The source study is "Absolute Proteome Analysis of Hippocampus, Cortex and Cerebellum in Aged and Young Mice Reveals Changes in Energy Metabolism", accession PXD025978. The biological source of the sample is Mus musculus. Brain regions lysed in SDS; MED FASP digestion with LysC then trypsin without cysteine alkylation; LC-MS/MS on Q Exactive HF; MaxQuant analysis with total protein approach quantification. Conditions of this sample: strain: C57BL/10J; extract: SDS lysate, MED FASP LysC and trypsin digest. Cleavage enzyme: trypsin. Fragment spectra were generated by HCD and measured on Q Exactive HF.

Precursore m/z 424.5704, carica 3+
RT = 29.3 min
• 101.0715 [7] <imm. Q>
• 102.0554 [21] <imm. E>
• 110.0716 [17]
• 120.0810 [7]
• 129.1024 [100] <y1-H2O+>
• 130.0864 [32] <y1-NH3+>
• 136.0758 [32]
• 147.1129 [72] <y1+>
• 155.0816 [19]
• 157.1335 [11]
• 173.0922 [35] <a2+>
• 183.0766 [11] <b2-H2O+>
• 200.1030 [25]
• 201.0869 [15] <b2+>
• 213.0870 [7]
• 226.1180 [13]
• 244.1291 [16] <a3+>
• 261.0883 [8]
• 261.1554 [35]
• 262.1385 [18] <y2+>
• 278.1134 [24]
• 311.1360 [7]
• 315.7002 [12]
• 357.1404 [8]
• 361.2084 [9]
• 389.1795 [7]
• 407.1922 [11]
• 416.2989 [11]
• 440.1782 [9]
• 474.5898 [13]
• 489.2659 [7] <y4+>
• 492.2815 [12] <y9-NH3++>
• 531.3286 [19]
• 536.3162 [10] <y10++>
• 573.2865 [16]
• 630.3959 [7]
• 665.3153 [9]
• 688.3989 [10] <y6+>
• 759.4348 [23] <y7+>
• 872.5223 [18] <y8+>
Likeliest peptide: AEAQIAAKNLDK
Certainty: confident
Modifications: none
Calculated mass: 1270.6881 Da
Intensity explained: 55%
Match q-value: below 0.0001
Protein: Aspartate aminotransferase, mitochondrial (Got2, P05202)
Observed mass: 1270.689 Da